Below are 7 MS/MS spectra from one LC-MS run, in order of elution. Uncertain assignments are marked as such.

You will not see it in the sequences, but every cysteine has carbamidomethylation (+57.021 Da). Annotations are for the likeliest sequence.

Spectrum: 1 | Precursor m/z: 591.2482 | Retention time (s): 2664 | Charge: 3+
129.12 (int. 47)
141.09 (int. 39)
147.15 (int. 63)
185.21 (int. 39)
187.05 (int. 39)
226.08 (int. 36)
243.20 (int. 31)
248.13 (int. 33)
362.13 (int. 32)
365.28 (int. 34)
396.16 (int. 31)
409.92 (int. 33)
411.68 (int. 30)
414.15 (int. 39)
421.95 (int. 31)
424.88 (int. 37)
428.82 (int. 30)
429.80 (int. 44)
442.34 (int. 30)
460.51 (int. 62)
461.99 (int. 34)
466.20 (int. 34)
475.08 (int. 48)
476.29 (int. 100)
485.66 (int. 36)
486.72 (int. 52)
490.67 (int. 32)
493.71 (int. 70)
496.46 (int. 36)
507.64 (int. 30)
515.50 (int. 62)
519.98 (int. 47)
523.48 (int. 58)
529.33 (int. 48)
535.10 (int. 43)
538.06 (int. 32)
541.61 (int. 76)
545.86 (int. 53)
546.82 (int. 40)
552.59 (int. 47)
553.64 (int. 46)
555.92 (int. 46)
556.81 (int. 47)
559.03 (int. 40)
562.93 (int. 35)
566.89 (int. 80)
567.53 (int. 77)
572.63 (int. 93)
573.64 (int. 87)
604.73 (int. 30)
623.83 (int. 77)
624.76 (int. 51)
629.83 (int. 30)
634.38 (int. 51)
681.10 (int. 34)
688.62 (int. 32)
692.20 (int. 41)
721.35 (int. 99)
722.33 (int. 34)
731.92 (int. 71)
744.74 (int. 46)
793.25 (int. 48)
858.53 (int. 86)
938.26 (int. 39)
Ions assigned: 147.15 (y1 +K), 248.13 (y2 +T), 362.13 (y3 +N), 476.29 (y4 +N), 634.38 (y6 +SA), 721.35 (y7 +S), 858.53 (y8 +H), 429.80 (y8 2+), 623.83 (y12 2+), 187.05 (b2 +AD), 129.12 (y1-H2O), 559.03 (parent-H3PO4 3+), 722.33 (y7 isotope)
Proposed peptides:
- ADS[Phospho]GDTSSIHSSANNTK | 85%
- none of these | 15%
Monoisotopic mass: 1770.7058 Da | Error: +9.6 ppm | Explained intensity: 24% | Source protein: Vacuolar protein sorting-associated protein 74 (VPS74, Q06385) | Position in protein: 12-28 | Precursor neutral mass: 1770.723 Da

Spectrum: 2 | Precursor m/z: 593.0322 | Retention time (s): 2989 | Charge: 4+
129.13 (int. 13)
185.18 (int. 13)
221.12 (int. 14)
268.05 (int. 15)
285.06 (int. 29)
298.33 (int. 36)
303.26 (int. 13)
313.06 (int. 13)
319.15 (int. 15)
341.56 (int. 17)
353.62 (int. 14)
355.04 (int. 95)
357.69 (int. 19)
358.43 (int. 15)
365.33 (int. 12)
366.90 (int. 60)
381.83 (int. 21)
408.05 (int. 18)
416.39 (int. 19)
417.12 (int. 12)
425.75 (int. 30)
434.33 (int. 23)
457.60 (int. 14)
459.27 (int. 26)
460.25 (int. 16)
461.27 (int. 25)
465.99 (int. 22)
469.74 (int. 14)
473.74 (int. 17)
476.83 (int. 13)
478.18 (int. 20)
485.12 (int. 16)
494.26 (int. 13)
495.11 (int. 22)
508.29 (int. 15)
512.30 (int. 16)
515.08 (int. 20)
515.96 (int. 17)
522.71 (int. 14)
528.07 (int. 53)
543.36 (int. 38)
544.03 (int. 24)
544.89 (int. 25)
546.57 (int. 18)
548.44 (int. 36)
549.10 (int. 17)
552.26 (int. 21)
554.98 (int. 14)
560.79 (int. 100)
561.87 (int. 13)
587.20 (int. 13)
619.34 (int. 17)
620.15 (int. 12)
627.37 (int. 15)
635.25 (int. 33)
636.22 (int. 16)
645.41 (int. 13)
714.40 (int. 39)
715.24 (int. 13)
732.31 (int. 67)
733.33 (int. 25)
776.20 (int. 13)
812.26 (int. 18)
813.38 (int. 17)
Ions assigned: 303.26 (y3 +GAR), 461.27 (y5 +SA), 548.44 (y6 +S), 635.25 (y7 +S), 732.31 (y8 +P), 366.90 (y8 2+), 552.26 (b5-H2O), 285.06 (b2 or y3-H2O), 733.33 (y8 isotope)
Proposed peptides:
- KRPTSPSISGSGSGGNS[Phospho]PSSSAGAR | 45%
- KRPTS[Phospho]PSISGSGSGGNSPSSSAGAR | 15%
- KRPTSPSISGSGS[Phospho]GGNSPSSSAGAR | 10%
- KRPTSPSIS[Phospho]GSGSGGNSPSSSAGAR | 5%
- none of these | 25%
The doubt is over which residue is modified.
Precursor neutral mass: 2368.100 Da

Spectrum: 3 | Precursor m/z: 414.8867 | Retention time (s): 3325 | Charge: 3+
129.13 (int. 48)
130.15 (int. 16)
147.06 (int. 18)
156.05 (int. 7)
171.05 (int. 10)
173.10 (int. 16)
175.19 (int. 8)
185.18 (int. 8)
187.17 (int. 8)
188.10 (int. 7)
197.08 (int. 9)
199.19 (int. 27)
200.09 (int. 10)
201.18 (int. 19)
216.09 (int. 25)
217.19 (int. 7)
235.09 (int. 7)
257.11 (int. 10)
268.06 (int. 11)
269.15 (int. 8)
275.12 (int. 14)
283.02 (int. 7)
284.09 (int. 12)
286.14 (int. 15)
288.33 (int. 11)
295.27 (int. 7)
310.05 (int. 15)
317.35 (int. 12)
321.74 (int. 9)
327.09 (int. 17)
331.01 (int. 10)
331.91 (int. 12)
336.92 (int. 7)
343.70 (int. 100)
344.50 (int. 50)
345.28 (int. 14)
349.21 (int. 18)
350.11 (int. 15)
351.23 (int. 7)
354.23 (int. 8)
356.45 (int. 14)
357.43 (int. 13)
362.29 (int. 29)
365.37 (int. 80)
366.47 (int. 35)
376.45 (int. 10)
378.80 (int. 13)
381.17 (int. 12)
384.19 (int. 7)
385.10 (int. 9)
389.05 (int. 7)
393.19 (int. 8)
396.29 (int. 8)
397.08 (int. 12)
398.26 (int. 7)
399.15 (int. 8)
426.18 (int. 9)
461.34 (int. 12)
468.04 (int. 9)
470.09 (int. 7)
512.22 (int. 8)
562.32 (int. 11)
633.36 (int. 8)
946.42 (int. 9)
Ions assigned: 147.06 (y1 +K), 275.12 (y2 +K), 362.29 (y3 +S), 461.34 (y4 +V), 562.32 (y5 +T), 633.36 (y6 +A), 317.35 (y6 2+), 129.13 (y1-H2O), 310.05 (b3-H3PO4), 397.08 (b4-H3PO4), 512.22 (b5-H3PO4), 257.11 (y2-H2O or b5-H3PO4 2+)
Proposed peptides:
- IIT[Phospho]SDATVSKK | 40%
- ILT[Phospho]SDATVSKK | 25%
- ILTS[Phospho]DATVSKK | 20%
- ILTSDAT[Phospho]VSKK | 10%
Precursor neutral mass: 1241.638 Da

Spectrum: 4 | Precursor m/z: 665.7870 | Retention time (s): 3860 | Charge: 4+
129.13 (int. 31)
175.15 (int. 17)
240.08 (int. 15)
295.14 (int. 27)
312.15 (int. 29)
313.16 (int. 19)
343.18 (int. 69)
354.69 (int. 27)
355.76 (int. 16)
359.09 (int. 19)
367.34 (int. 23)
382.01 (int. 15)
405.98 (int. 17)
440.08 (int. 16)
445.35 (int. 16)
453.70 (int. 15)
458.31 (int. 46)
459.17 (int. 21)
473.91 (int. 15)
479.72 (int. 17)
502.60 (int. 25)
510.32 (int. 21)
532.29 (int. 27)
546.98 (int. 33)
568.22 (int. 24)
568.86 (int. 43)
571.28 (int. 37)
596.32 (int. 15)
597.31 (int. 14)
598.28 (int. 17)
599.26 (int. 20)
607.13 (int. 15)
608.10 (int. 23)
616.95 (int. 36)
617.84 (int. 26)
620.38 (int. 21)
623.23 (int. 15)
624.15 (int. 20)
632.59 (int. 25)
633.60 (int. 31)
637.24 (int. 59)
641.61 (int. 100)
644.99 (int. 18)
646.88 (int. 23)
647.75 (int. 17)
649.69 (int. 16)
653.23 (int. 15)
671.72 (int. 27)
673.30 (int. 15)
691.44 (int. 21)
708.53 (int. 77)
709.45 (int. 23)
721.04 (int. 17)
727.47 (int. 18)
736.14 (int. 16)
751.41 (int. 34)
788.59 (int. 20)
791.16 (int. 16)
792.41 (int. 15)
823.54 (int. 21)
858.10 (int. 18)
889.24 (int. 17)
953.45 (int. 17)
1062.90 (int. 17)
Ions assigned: 175.15 (y1 +R), 343.18 (y3 +AP), 458.31 (y4 +D), 571.28 (y5 +I), 708.53 (y6 +H), 823.54 (y7 +D), 671.72 (y11 2+), 736.14 (y12 2+ +Q), 858.10 (y14 2+ +DE), 751.41 (y19 3+), 473.91 (b8 2+), 312.15 (b3-H3PO4), 546.98 (b10-H3PO4 2+), 641.61 (parent-H3PO4 4+), 709.45 (y6 isotope)
Proposed peptides:
- S[Phospho]NQKPSHSDEQFDQEDHIDAPR | 85%
- SNQKPSHS[Phospho]DEQFDQEDHIDAPR | 10%
- SNQKPS[Phospho]HSDEQFDQEDHIDAPR | 5%
The doubt is over which residue is modified.
Monoisotopic mass: 2659.0936 Da | Error: +9.5 ppm | Explained intensity: 35% | Source protein: Target of rapamycin complex 1 subunit TCO89 (TCO89, Q08921) | Position in protein: 327-348 | Precursor neutral mass: 2659.119 Da

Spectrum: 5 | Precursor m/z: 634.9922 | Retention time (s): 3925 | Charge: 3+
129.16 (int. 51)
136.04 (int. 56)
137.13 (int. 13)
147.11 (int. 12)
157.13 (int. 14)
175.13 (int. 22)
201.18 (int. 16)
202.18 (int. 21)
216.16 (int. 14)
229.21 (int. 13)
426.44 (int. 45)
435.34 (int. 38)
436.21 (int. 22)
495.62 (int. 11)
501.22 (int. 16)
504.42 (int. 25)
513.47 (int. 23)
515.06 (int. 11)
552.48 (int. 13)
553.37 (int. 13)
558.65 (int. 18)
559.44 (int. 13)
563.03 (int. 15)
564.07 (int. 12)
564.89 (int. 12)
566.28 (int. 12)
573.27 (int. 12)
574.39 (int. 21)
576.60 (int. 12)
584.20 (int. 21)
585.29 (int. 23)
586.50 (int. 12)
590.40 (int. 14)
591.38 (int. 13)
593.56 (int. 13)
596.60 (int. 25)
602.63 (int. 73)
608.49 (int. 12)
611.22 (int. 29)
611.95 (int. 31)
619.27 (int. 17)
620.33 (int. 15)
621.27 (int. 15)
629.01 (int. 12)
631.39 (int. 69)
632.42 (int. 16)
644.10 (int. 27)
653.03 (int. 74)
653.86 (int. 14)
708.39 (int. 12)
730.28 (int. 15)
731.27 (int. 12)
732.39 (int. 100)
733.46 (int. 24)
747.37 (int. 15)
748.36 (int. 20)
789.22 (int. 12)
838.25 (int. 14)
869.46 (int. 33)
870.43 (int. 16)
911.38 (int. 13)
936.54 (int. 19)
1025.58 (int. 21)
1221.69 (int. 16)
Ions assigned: 175.13 (y1 +R), 574.39 (y5), 631.39 (y6 +G), 732.39 (y7 +T), 869.46 (y8 +H), 435.34 (y8 2+), 1025.58 (y10 +GV), 513.47 (y10 2+), 563.03 (y11 2+ +V), 1221.69 (y12 +P), 611.22 (y12 2+), 838.25 (y16 2+), 229.21 (b2 +LD), 501.22 (b5 +GSK), 157.13 (y1-H2O), 504.42 (y10-H2O 2+), 653.03 (y13-H3PO4 2+), 936.54 (b10-H3PO4), 201.18 (a2), 602.63 (parent-H3PO4 3+), 629.01 (parent-H2O 3+), 632.42 (y6 isotope), 733.46 (y7 isotope), 870.43 (y8 isotope)
Proposed peptides:
- LDGSKT[Phospho]PVGVHTGSALQR | 85%
- LDGS[Phospho]KTPVGVHTGSALQR | 15%
The doubt is over which residue is modified.
Monoisotopic mass: 1901.9360 Da | Error: +9.8 ppm | Explained intensity: 50% | Source protein: Oxysterol-binding protein homolog 2 (OSH2, Q12451) | Position in protein: 483-500 | Precursor neutral mass: 1901.955 Da

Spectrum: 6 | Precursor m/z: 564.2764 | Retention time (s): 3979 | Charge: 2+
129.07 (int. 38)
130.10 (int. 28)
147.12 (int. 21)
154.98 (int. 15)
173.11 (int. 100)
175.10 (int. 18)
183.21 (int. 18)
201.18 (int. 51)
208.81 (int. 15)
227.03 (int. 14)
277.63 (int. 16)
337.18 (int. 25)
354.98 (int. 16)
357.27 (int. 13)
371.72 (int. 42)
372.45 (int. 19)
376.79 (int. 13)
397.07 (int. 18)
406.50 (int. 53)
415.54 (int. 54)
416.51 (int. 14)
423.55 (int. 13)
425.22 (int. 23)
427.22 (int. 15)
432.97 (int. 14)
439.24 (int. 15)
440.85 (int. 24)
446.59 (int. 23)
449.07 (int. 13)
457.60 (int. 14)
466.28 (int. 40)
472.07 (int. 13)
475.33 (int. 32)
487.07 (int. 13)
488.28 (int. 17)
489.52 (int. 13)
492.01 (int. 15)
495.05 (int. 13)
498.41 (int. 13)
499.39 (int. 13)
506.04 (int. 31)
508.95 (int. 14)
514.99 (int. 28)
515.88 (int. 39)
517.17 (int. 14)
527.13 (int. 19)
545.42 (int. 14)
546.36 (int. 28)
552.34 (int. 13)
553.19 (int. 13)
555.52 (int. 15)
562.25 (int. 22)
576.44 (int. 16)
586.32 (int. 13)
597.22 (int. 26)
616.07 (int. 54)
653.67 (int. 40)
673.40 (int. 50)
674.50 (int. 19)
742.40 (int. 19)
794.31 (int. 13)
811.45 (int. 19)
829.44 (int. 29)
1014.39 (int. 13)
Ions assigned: 147.12 (y1 +K), 475.33 (y4 +SQI), 576.44 (y5 +T), 673.40 (y6 +P), 1014.39 (y9 +SSS[Phospho]), 201.18 (b2 +LS), 552.34 (b5 +SS[Phospho]P), 129.07 (y1-H2O), 742.40 (y7-H3PO4), 371.72 (y7-H3PO4 2+), 829.44 (y8-H3PO4), 415.54 (y8-H3PO4 2+), 183.21 (b2-H2O), 357.27 (b4-H3PO4), 173.11 (a2), 427.22 (a4), 555.52 (parent-H2O 2+), 674.50 (y6 isotope)
Proposed peptides:
- LSSS[Phospho]PTSQIK | 85%
- LSS[Phospho]SPTSQIK | 10%
The doubt is over which residue is modified.
Monoisotopic mass: 1126.5271 Da | Error: +9.9 ppm | Explained intensity: 37% | Source protein: Uncharacterized protein YOR019W (YOR019W, Q99248) | Position in protein: 577-586 | Precursor neutral mass: 1126.538 Da

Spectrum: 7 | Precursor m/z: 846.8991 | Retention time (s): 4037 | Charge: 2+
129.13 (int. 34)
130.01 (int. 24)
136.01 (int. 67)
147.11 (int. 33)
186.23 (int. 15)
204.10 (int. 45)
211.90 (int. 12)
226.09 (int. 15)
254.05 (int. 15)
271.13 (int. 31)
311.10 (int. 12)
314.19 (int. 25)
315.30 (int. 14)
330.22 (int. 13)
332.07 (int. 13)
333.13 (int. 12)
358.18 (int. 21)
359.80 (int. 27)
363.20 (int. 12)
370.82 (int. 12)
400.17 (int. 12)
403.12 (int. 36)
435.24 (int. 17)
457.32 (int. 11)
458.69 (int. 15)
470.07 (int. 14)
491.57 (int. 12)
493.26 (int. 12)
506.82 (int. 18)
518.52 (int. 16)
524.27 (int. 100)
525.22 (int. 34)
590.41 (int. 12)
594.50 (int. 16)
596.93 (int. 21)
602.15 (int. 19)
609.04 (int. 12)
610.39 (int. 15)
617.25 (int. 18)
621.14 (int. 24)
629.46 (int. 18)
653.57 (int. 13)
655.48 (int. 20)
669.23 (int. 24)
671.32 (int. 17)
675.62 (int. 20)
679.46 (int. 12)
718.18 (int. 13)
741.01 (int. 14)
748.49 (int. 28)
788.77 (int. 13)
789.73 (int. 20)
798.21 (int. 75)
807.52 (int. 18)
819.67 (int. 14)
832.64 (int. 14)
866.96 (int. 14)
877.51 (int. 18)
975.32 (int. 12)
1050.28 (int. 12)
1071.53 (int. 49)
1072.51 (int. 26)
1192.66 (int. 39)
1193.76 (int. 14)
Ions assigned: 147.11 (y1 +K), 204.10 (y2 +G), 332.07 (y3 +Q), 403.12 (y4 +A), 877.51 (y8), 1071.53 (y10 +PP), 271.13 (b2 +NR), 358.18 (b3 +S), 506.82 (b9 2+), 129.13 (y1-H2O), 314.19 (y3-H2O), 741.01 (y14-H3PO4 2+), 254.05 (b2-NH3), 524.27 (b5-H3PO4), 359.80 (b7-H3PO4 2+), 1192.66 (b11-H3PO4), 596.93 (b11-H3PO4 2+), 330.22 (a3), 798.21 (parent-H3PO4 2+), 136.01 (imm Y), 525.22 (b5-H3PO4 isotope), 1072.51 (y10 isotope), 1193.76 (b11-H3PO4 isotope)
Proposed peptides:
- NRSPS[Phospho]PPPVYDAQGK | 90%
- NRS[Phospho]PSPPPVYDAQGK | 5%
The doubt is over which residue is modified.
Monoisotopic mass: 1691.7668 Da | Error: +9.9 ppm | Explained intensity: 55% | Source protein: Branchpoint-bridging protein (MSL5, Q12186) | Position in protein: 91-105 | Precursor neutral mass: 1691.784 Da

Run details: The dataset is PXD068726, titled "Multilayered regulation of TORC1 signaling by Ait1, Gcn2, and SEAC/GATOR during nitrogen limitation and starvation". Species of origin: Saccharomyces cerevisiae. The study examines how the TORC1 regulators Ait1, Gcn2 and SEAC/GATOR tune TORC1 signalling in budding yeast as cells shift from glutamine to proline medium and then to complete nitrogen starvation. Phosphoproteomics, with total protein measured from the enrichment flow-through, is compared across mutant strains and nitrogen conditions. Proteins reduced/alkylated (TCEP, iodoacetamide), digested with LysC then trypsin, C18 desalted, phosphopeptides enriched with Ti(IV)-IMAC (flow-through kept for total protein); label-free LC-MS/MS on Orbitrap Fusion Lumos. Protein digestion was performed with trypsin. Acquired on Orbitrap Fusion Lumos. Fragment masses are of low resolution, good to about 0.5 m/z.